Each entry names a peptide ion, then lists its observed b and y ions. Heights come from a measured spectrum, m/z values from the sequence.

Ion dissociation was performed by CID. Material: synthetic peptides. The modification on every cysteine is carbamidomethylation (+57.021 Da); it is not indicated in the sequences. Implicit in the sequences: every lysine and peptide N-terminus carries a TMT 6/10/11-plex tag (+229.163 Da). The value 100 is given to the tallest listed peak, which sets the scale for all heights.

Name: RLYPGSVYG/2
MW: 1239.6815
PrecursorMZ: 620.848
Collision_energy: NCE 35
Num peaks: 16
239.103 14 y2
338.171 1 y3
380.239 4 b4++
386.271 7 b1
408.750 6 b5++
452.266 37 b6++
482.225 1 y5
499.355 4 b2
501.800 86 b7++
579.277 20 y6
583.332 100 b8++
662.419 24 b3
742.341 5 y7
816.493 4 b5
903.525 19 b6
1002.593 47 b7

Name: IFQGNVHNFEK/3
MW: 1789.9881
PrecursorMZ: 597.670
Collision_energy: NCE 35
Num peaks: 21
343.254 5 b1
376.276 22 y1
452.248 48 y5++
490.323 11 b2
501.782 6 y6++
505.318 39 y2
513.290 50 b7++
570.312 100 b8++
587.314 3 y8++
618.381 8 b3
643.846 20 b9++
651.344 3 y9++
652.387 65 y3
675.403 3 b4
708.367 20 b10++
724.878 10 y10++
766.430 83 y4
789.446 31 b5
888.514 70 b6
903.489 12 y5
1025.573 2 b7

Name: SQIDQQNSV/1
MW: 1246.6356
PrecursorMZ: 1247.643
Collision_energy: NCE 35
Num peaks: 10
445.261 10 b2
558.345 14 b3
575.278 2 y5
673.372 100 b4
690.305 3 y6
801.430 27 b5
929.489 39 b6
931.448 1 y8
1043.532 37 b7
1130.564 29 b8

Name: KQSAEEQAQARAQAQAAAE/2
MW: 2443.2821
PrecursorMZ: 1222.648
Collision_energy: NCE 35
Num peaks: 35
560.267 2 y6
587.428 19 b1
688.326 2 y7
715.487 14 b2
721.853 2 y14++
729.901 6 b9++
759.363 1 y8
765.420 3 b10++
786.374 3 y15++
802.519 6 b3
843.470 11 b11++
865.409 6 y17++
873.556 13 b4
878.989 10 b12++
915.464 6 y9
929.438 9 y18++
943.018 4 b13++
978.537 15 b14++
986.501 11 y10
1002.598 29 b5
1078.085 6 b16++
1114.560 100 y11
1131.641 22 b6
1185.597 9 y12
1259.700 11 b7
1313.656 11 y13
1330.737 7 b8
1442.698 12 y14
1458.795 7 b9
1529.832 3 b10
1571.741 4 y15
1642.778 5 y16
1685.933 2 b11
1729.810 4 y17
1857.869 2 y18

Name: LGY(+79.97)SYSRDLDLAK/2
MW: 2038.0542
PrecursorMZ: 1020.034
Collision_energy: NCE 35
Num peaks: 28
343.254 3 b1
376.276 25 y1
400.276 1 b2
447.313 10 y2
530.322 2 y7++
560.397 93 y3
643.305 4 b3
675.424 13 y4
730.337 1 b4
740.340 5 b10++
788.508 46 y5
796.882 3 b11++
832.400 4 b12++
848.911 5 y12++
893.401 18 b5
903.535 14 y6
980.433 100 b6
1059.636 5 y7
1136.534 8 b7
1146.668 7 y8
1251.561 42 b8
1309.731 3 y9
1364.645 13 b9
1396.763 3 y10
1479.672 94 b10
1592.756 12 b11
1663.793 15 b12
1696.814 3 y12

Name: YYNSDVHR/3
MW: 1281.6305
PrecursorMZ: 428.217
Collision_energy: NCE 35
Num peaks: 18
156.593 3 y2++
175.119 11 y1
206.127 12 y3++
263.640 5 y4++
307.156 8 y5++
312.178 23 y2
364.178 3 y6++
393.234 12 b1
411.246 100 y3
445.709 7 y7++
526.273 15 y4
554.767 5 b7++
556.297 19 b2
613.305 12 y5
670.340 15 b3
757.372 3 b4
872.399 8 b5
971.467 1 b6

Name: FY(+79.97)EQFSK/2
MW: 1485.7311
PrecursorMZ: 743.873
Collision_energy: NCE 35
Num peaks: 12
376.276 78 y1
377.239 50 b1
463.308 100 y2
610.376 96 y3
620.268 51 b2
738.435 13 y4
749.311 19 b3
867.477 41 y5
877.369 77 b4
1024.438 68 b5
1110.507 56 y6
1111.470 40 b6

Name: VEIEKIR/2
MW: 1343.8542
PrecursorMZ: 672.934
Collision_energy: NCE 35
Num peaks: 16
288.203 6 y2
329.239 48 b1
387.755 3 y4++
444.297 26 y5++
458.281 97 b2
508.819 11 y6++
529.337 54 b5++
571.365 48 b3
585.879 88 b6++
645.461 100 y3
700.408 76 b4
774.503 34 y4
887.588 87 y5
1016.630 89 y6
1057.666 29 b5
1170.750 58 b6

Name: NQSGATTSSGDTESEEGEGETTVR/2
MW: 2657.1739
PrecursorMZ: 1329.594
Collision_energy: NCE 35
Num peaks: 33
472.272 11 b2
476.283 10 y4
559.304 6 b3
605.325 2 y5
616.325 13 b4
662.347 34 y6
687.362 24 b5
788.410 18 b6
791.389 2 y7
848.411 51 y8
889.458 17 b7
976.490 11 b8
977.453 27 y9
1063.522 10 b9
1093.962 1 y22++
1106.496 6 y10
1120.543 6 b10
1193.528 43 y11
1235.570 100 b11
1336.618 3 b12
1423.618 99 y13
1465.660 19 b13
1538.645 5 y14
1552.692 4 b14
1595.667 10 y15
1681.735 10 b15
1682.699 18 y16
1769.731 15 y17
1810.778 20 b16
1867.799 3 b17
1870.778 13 y18
1971.826 6 y19
1996.842 15 b18

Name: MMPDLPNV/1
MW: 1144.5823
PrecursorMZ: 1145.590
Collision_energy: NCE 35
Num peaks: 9
329.182 1 y3
361.211 7 b1
492.251 21 b2
654.346 7 y6
704.331 100 b4
785.386 8 y7
817.415 71 b5
914.468 3 b6
1028.511 19 b7

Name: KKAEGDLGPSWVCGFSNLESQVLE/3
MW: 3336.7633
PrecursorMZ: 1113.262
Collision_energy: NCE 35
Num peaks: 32
572.886 6 b4++
587.428 2 b1
658.911 39 b6++
715.453 15 b7++
743.963 15 b8++
792.490 2 b9++
836.006 13 b10++
929.046 20 b11++
931.473 4 y8
944.686 17 b2
978.580 100 b12++
1015.723 6 b3
1018.505 4 y9
1058.595 41 b13++
1087.106 11 b14++
1144.766 4 b4
1160.640 46 b15++
1165.573 2 y10
1201.787 2 b5
1204.156 6 b16++
1222.595 2 y11
1261.177 20 b17++
1316.814 7 b6
1317.719 41 b18++
1382.241 24 b19++
1382.626 52 y12
1425.757 20 b20++
1481.694 4 y13
1489.786 20 b21++
1539.320 17 b22++
1583.972 4 b9
1908.880 2 y17